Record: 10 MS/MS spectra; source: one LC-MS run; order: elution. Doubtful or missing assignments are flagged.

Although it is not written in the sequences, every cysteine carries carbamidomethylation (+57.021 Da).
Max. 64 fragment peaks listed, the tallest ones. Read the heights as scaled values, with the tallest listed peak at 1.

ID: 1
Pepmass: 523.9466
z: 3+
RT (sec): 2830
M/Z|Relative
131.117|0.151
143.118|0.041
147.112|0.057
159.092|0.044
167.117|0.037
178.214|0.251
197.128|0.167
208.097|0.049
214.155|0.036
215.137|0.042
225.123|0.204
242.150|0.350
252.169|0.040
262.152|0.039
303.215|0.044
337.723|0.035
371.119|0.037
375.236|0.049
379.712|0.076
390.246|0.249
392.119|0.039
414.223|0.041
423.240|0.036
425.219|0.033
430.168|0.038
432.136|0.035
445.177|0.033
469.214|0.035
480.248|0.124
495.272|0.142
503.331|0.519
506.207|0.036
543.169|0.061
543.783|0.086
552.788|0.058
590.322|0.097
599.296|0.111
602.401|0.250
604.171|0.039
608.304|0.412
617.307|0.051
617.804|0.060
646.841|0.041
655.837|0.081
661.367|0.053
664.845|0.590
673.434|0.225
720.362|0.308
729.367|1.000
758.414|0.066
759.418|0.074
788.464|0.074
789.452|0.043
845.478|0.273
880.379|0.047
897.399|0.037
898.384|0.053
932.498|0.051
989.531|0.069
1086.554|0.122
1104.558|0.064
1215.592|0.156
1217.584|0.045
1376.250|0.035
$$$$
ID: none found

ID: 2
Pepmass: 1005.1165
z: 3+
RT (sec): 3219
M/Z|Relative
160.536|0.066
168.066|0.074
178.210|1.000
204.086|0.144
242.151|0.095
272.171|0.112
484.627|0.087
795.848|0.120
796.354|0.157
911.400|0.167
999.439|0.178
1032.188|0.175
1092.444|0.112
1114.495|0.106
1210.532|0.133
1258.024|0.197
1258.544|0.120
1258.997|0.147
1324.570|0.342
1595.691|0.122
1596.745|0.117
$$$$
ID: AGLEKNYCRNPDGDVGGPW(ox)CYTTNPR
ID confidence: long shot, 35%
Other candidates: AGLEKNYCRNPDGDVGGP(ox)WCYTTNPR [long shot, 5%]
The peaks do not settle the modification site.
Peak assignments (top candidate): 1324.570 [y11+] | 1258.024 [y21++] | 999.439 [precursor-NH3+++] | 911.400 [y7+] | 796.354 [b14++ isotope] | 1210.532 [y9+] | 1595.691 [y14+] | 795.848 [b14++] | 272.171 [y2+] | 242.151 [b3+]

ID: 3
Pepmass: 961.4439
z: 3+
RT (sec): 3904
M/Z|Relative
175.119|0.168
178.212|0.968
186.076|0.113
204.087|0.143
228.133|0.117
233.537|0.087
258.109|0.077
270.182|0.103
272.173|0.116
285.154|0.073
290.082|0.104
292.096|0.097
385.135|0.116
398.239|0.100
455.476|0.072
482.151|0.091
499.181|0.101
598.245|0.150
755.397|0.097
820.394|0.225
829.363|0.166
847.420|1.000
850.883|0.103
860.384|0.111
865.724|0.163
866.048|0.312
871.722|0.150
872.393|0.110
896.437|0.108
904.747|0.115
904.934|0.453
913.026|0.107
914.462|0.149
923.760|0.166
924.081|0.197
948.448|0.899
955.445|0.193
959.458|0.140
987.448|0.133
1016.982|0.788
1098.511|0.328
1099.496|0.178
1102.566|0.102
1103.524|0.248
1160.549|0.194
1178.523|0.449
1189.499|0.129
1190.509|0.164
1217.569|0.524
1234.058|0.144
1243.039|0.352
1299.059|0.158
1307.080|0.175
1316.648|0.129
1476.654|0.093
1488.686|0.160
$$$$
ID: LGVQECYHSN(deam)GQSYRGTYFTTVTGR
ID confidence: very likely, 90%
Other candidates: none found
Molecular formula: C124H184N36O42S
Peak assignments: 847.420 [y15++] | 948.448 [y17++] | 1016.982 [y18++] | 904.934 [y16++] | 1178.523 [y20++] | 1243.039 [y21++] | 1098.511 [y19++] | 955.445 [precursor-H2O+++] | 1307.080 [y22++] | 175.119 [y1+] | 1190.509 [b10+ isotope] | 871.722 [y22+++] | 1234.058 [y21-H2O++] | 987.448 [b8+] | 1189.499 [b10+] | 228.133 [int. VQ] | 904.747 [y23+++] | 290.082 [int. EC] | 270.182 [b3+] | 1102.566 [y10+] | 398.239 [b4+] | 258.109 [int. QE] | 285.154 [int. GVQ]

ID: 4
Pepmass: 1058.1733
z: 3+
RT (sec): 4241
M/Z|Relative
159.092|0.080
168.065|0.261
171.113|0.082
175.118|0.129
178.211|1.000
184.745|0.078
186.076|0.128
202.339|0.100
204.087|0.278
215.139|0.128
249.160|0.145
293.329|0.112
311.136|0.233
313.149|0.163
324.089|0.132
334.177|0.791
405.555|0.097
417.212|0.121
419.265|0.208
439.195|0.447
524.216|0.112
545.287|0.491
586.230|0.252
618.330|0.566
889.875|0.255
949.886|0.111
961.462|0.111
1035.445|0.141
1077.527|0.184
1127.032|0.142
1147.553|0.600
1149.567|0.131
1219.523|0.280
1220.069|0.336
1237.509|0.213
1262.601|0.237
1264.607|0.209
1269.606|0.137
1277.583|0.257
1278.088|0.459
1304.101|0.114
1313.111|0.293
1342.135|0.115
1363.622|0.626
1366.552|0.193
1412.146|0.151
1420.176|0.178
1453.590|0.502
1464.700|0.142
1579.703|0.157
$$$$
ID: LGYITADGETSGSITCRKN(deam)GWSAQPTCIK
ID confidence: very likely, 85%
Other candidates: none found
Molecular formula: C134H214N38O47S2
Peak assignments: 334.177 [b3+] | 1363.622 [y25++] | 1147.553 [y10+] | 618.330 [y5+] | 1278.088 [b24++] | 1220.069 [y22++] | 1313.111 [y24++] | 1277.583 [y23++] | 1262.601 [y11+] | 1420.176 [y26++] | 1127.032 [y20++] | 1269.606 [b24-NH3++] | 1304.101 [y24-H2O++] | 171.113 [b2+] | 159.092 [imm(W)]

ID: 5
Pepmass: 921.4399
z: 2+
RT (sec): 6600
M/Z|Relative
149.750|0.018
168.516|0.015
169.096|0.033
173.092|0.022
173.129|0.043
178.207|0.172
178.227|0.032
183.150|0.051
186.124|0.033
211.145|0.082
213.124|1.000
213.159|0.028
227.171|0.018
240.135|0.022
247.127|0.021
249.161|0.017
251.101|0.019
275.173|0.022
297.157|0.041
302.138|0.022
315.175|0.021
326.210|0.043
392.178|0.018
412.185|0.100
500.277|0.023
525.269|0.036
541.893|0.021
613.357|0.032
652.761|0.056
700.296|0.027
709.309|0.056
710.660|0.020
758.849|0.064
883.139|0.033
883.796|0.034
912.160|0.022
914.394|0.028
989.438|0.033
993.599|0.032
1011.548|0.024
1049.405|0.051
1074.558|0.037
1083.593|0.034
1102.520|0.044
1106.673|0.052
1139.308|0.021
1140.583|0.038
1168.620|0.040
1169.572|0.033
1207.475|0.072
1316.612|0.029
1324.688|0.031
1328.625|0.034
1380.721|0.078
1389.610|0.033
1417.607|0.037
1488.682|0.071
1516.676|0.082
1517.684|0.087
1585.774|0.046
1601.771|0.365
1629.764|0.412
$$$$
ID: TAECPGPAQDASPLVLPP plus a sodium ion in place of a proton (+21.982 Da), site not determined
ID confidence: toss-up, 40%
Other candidates: none found
Peak assignments: 213.124 [y2+] | 1629.764 [b16+] | 1601.771 [a16+] | 1517.684 [b15+ isotope] | 1516.676 [b15+] | 211.145 [int. PL] | 1380.721 [y14+] | 1207.475 [b12+] | 1488.682 [a15+] | 1049.405 [b10+] | 183.150 [int. PL-CO] | 326.210 [y3+] | 297.157 [int. PAQ] | 1417.607 [b14+] | 1389.610 [a14+] | 169.096 [int. PA] | 213.159 [int. LV] | 302.138 [b3+] | 173.092 [b2+]

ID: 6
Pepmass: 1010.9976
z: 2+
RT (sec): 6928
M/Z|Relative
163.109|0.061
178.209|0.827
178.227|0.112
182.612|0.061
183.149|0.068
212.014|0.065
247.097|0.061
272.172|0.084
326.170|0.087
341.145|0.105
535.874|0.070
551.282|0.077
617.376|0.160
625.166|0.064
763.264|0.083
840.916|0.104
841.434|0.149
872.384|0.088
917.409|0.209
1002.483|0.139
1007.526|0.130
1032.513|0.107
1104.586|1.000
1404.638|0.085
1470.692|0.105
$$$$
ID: VN(-nh3)GSPIDNHPFAGDVVFPR
ID confidence: long shot, 35%
Other candidates: none found
Peak assignments: 1104.586 [y10+] | 917.409 [b9+] | 617.376 [y5+] | 1002.483 [precursor-NH3++] | 1007.526 [y9+] | 1470.692 [y13+] | 341.145 [b4+] | 840.916 [y15++] | 326.170 [int. PID] | 1404.638 [b14+] | 272.172 [y2+] | 551.282 [b6+]

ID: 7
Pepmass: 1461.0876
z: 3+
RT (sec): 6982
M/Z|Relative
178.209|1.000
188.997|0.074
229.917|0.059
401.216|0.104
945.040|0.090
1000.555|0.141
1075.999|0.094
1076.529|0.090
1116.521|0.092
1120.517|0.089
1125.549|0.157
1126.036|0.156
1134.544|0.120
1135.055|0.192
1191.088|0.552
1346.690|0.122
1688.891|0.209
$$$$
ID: NMATRPYSIHAHGVQTESSTVIPTLPGETLTYVWKIPER with an M+1 precursor
ID confidence: toss-up, 60%
Other candidates: none found
Peak assignments: 1191.088 [b22++] | 1688.891 [y14+] | 1135.055 [b21++ isotope] | 1125.549 [b21-H2O++] | 1126.036 [b21-NH3++] | 1000.555 [y17++] | 1346.690 [b25++] | 1134.544 [b21++] | 401.216 [y3+] | 1075.999 [b20-H2O++]

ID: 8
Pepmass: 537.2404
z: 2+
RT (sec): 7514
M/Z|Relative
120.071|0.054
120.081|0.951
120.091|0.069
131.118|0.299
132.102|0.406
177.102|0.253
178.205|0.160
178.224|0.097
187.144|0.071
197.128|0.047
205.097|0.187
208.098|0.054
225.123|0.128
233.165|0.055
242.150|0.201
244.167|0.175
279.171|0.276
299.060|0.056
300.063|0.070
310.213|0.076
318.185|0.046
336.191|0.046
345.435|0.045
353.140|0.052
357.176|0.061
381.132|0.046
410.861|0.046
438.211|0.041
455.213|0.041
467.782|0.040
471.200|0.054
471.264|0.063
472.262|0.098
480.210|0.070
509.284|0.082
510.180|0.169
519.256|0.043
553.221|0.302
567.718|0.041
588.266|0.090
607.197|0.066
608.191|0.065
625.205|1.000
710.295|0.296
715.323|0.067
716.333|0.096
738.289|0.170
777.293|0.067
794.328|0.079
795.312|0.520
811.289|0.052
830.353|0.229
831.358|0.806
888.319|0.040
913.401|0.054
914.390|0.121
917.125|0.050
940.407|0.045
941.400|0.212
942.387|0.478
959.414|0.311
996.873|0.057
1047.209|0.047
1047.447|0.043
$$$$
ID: LQDEDLGFL with an aluminium ion in place of three protons (+23.958 Da); the site is not settled
ID confidence: very likely, 90%
Other candidates: none found
Peak assignments: 625.205 [b5+] | 120.081 [imm(F)] | 795.312 [b7+] | 942.387 [b8+] | 132.102 [y1+] | 710.295 [a6+] | 279.171 [y2+] | 177.102 [int. GF-CO] | 242.150 [b2+] | 205.097 [int. GF] | 738.289 [b6+] | 510.180 [b4+] | 225.123 [b2-NH3+] | 914.390 [a8+] | 777.293 [b7-H2O+] | 607.197 [b5-H2O+] | 357.176 [b3+] | 336.191 [y3+]

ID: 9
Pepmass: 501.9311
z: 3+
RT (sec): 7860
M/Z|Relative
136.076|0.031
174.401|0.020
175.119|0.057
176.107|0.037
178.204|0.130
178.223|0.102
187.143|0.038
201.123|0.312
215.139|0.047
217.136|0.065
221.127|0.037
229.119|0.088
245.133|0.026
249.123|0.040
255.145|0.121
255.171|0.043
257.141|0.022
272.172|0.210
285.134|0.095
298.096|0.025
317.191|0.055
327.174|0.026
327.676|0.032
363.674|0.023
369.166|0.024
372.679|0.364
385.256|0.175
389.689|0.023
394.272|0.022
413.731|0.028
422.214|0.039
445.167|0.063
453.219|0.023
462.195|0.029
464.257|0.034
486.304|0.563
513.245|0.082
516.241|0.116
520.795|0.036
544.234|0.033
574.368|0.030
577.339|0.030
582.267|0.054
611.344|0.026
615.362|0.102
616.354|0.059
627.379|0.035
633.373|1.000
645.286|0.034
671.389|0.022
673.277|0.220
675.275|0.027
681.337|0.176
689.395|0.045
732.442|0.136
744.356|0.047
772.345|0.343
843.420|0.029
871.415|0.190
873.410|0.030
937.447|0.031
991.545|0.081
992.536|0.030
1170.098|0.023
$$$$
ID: no confident match

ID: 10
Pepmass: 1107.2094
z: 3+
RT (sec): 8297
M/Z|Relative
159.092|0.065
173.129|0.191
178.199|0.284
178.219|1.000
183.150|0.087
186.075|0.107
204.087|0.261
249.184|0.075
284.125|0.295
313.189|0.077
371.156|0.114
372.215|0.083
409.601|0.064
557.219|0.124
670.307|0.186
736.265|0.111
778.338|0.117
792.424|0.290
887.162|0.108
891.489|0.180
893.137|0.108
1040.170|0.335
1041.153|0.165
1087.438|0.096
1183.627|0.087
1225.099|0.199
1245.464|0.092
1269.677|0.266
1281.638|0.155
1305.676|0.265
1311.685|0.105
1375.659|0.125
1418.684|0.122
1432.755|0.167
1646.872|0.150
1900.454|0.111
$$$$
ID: SLPGESGEIMEEADQVTLYSYKVQSTITSR with an M+1 precursor
ID confidence: toss-up, 60%
Other candidates: none found
Peak assignments: 1040.170 [y28+++] | 284.125 [int. PGE] | 792.424 [y7+] | 1269.677 [y11+] | 1225.099 [y21++] | 173.129 [a2+] | 891.489 [y8+] | 1432.755 [y12+] | 1281.638 [y22++] | 1646.872 [y14+] | 557.219 [int. PGESGE] | 371.156 [int. PGES]

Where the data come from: Sample: Macaca mulatta. Aged female rhesus monkeys received a cortical injury to the hand area of primary motor cortex and were given intravenous vehicle (PBS) or mesenchymal stromal cell-derived extracellular vesicles; brain tissue, CSF and plasma proteomes were profiled over time. These runs are depleted plasma collected 14 days after injury, before the second infusion, from six monkeys. Recorded for this sample: material: depleted plasma; health: cortical injury of primary motor cortex; time: 14 days after injury (before second infusion). Protease for the digest: trypsin. Fragment spectra were generated by HCD and measured on Orbitrap Fusion Lumos.